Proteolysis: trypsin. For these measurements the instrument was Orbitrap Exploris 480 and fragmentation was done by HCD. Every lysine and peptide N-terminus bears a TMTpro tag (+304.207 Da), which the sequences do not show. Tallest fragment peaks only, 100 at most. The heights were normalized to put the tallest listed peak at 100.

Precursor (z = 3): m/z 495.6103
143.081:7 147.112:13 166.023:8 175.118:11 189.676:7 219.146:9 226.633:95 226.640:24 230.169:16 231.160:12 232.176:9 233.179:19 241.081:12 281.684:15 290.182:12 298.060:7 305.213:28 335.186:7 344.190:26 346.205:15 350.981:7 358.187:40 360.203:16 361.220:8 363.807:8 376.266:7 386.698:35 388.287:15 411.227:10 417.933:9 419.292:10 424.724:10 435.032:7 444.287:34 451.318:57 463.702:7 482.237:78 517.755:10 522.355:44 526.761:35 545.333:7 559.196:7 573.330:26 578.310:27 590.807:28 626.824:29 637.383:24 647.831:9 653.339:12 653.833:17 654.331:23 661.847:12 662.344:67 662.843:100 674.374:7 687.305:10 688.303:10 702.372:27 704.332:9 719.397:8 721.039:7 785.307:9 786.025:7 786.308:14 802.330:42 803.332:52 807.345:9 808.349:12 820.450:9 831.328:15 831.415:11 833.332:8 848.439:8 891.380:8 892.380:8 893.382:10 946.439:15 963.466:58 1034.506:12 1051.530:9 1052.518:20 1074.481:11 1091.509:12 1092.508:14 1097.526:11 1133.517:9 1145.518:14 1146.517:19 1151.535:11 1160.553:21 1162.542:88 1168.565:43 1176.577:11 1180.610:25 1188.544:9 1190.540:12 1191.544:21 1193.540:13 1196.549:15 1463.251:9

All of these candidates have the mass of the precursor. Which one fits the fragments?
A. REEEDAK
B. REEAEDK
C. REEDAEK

Answer: A
Matched b and y ions stand at 12 for A, 6 for B and 6 for C.

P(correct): 0.95
Annotation: b1++ (231.160), cleaved tag (305.213), b3++ (360.203), b4++ (424.724), y1 (451.318), b5++ (482.237), b6++ (517.755), y2 (522.355), b2-NH3 (573.330), y3 (637.383), b3-NH3 (702.372), b3 (719.397), a4 (820.450), b4-NH3 (831.415), b4 (848.439), b5-NH3 (946.439), b5 (963.466), b6 (1034.506)